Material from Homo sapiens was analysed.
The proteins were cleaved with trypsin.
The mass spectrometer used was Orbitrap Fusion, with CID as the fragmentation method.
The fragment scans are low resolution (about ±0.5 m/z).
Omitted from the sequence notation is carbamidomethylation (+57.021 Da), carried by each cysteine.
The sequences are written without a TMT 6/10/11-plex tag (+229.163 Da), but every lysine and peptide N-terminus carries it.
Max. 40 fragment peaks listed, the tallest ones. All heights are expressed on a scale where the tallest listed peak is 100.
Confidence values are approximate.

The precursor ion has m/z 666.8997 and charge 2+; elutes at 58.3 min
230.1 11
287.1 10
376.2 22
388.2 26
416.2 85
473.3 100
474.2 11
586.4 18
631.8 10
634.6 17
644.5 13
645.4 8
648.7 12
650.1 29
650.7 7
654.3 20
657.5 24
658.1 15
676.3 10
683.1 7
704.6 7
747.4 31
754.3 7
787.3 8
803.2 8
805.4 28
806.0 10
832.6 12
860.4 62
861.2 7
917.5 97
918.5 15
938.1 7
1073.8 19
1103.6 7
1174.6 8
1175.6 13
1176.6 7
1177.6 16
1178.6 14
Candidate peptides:
1. GEPYALPK - 99%
PTMs: only the fixed ones | Calculated monoisotopic mass: 1331.7855 Da | Intensity explained: 64% | Cleavages seen: 6 of 7 | Source protein: Collagen alpha-2(IV) chain (COL4A2, P08572) | Protein's organism: Homo sapiens | Measured neutral mass: 1331.785 Da | Order taken from the database: P3-Y4
Explained peaks: 376.2 (y1), 473.3 (y2), 586.4 (y3), 657.5 (y4), 917.5 (y6), 287.1 (b1), 416.2 (b2), 676.3 (b4), 747.4 (b5), 860.4 (b6), 388.2 (a2), 658.1 (prec-H2O++), 474.2 (y2 isotope), 861.2 (b6 isotope), 918.5 (y6 isotope)